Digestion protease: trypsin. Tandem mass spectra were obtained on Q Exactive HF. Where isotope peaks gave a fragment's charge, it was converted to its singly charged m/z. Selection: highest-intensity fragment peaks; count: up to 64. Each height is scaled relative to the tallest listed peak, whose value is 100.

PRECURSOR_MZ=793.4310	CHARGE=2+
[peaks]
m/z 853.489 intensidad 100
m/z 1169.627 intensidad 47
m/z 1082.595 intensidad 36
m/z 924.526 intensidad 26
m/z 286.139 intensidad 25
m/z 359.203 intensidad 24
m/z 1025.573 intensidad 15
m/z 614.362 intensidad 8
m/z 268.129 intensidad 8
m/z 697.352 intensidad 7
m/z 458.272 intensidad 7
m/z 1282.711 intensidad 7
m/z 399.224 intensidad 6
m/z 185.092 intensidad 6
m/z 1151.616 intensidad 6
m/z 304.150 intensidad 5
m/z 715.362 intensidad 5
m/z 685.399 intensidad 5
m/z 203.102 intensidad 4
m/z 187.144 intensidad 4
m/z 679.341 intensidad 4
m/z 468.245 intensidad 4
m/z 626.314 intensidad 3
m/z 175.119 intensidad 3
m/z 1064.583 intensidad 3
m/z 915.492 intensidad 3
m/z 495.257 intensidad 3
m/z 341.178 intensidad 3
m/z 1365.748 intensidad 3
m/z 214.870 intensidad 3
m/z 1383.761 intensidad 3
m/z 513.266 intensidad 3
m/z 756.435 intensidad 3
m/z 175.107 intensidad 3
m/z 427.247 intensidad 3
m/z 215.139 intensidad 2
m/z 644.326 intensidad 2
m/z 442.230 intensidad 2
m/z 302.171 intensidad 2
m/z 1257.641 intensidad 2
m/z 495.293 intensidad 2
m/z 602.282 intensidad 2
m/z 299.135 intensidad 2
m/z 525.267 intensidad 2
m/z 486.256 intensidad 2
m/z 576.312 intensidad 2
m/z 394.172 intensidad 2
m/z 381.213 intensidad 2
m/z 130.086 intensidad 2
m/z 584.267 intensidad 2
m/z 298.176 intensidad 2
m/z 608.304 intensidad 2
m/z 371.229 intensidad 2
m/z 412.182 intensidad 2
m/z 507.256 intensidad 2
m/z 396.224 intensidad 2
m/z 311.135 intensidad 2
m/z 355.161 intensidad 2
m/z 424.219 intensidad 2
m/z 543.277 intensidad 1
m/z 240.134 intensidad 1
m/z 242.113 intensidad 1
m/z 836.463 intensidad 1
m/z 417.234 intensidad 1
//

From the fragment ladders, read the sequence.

The uncharged mass of the precursor at m/z 793.4310 (2+) is 1584.847 Da.

y series, C-terminal end first, starting from the mass of water plus a proton (19.018):
y1 175.119: +156.101 = R
y3 359.203: +184.084 = a gap that fits P + S (order open)
y4 458.272: +99.069 = V
y? 614.362: +156.090 = a gap that fits R, or G + V (order open)
y? 685.399: +71.037 = A
y? 756.435: +71.036 = A
y? 853.489: +97.054 = P
y? 924.526: +71.037 = A
y? 1025.573: +101.047 = T
y? 1082.595: +57.022 = G
y? 1169.627: +87.032 = S
y? 1282.711: +113.084 = L/I
y? 1383.761: +101.050 = T
Final y -> MH+: 202.09 = a gap that fits A + M, or T + T (order open)

b series, N-terminal residue first, counted from a proton (1.007):
b2 203.102: +202.095 = a gap that fits A + M, or T + T (order open)
b3 304.150: +101.048 = T
b4 417.234: +113.084 = L/I

Partial sequence: <202.095>TLSGTAPAA<156.090>V<184.084>R. Any L could be I.

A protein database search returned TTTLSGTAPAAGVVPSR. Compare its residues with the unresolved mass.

202.095: TT, 202.095 by calculation
156.090: GV, 156.090 by calculation
184.084: PS, 184.085 by calculation
Peptide mass: 1584.847 Da (calculated).

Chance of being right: 99%
Marked peaks: a2 = 175.107 | y1 = 175.119 | b2-H2O = 185.092 | int TL-CO = 187.144 | b2 = 203.102 | int TL = 215.139 | int APA = 240.134 | b3-H2O = 286.139 | int TLS = 302.171 | b3 = 304.150 | y3 = 359.203 | int PAAGV = 396.224 | b4-H2O = 399.224 | b4 = 417.234 | y9++ = 427.247 | y4 = 458.272 | b5-H2O = 486.256 | int PAAGVV = 495.293 | b6-H2O = 543.277 | y13-H2O++ = 576.312 | y6 = 614.362 | b7-H2O = 644.326 | y7 = 685.399 | b8-H2O = 715.362 | y8 = 756.435 | y9-NH3 = 836.463 | y9 = 853.489 | y10 = 924.526 | y11 = 1025.573 | y12-H2O = 1064.583 | y12 = 1082.595 | y13-H2O = 1151.616 | y13 = 1169.627 | y14 = 1282.711 | y15-H2O = 1365.748 | y15 = 1383.761